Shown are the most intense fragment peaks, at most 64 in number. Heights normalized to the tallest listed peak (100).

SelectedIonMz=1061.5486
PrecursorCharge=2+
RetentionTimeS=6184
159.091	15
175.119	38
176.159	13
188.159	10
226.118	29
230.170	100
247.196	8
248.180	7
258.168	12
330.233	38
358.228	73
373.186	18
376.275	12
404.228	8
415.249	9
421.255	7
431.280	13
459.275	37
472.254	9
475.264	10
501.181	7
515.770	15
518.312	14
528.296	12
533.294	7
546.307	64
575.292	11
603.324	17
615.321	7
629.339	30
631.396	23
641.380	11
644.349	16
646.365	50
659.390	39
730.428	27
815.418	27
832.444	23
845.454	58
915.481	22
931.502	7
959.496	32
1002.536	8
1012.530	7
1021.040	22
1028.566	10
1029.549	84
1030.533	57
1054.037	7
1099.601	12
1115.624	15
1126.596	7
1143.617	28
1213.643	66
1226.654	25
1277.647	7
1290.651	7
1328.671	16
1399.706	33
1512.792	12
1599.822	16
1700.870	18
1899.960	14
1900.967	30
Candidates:
1) [+229.1629]-QTSIADNAIM[+15.9949]WPQFVR (prob. 0.99)
PTMs: a TMT 6/10/11-plex tag on the N-terminus and oxidation on M10; Elemental formula: C92[13C]4H149N24[15N]O27S; Calculated mass: 2121.0880 Da; Matched intensity: 84%; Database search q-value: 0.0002; Source protein: RH72958p (Dmel\CG2076, Q9VZ34); Organism: Drosophila melanogaster; Neutral mass: 2121.083 Da; Residues the ladder does not order: P12-Q13, F14-V15
Ions assigned: 175.119: y1; 421.255: y3; 646.365: y5; 832.444: y6; 1277.647: y10; 358.228: b1; 459.275: b2; 546.307: b3; 659.390: b4; 730.428: b5; 845.454: b6; 959.496: b7; 1030.533: b8; 1143.617: b9; 1290.651: b10; 404.228: y3-NH3; 629.339: y5-NH3; 815.418: y6-NH3; 915.481: y7-CH4SO; 1028.566: y8-CH4SO; 1099.601: y9-CH4SO; 1213.643: y10-CH4SO; 1328.671: y11-CH4SO; 1399.706: y12-CH4SO; 1512.792: y13-CH4SO; 1599.822: y14-CH4SO; 1700.870: y15-CH4SO; 528.296: b3-H2O; 641.380: b4-H2O; 1012.530: b8-H2O; 1126.596: b9-NH3; 1226.654: b10-CH4SO; 330.233: a1; 431.280: a2; 518.312: a3; 631.396: a4; 931.502: a7; 1002.536: a8; 1115.624: a9; 1029.549: precursor-CH4SO++; 226.118: int(PQ); 373.186: int(PQF); 472.254: int(PQFV); 159.091: imm. W; 230.170: tag ion

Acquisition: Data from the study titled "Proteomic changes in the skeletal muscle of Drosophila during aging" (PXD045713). Sample origin: Drosophila melanogaster. Protease for the digest: trypsin. Spectra from Orbitrap Fusion, fragmentation method HCD.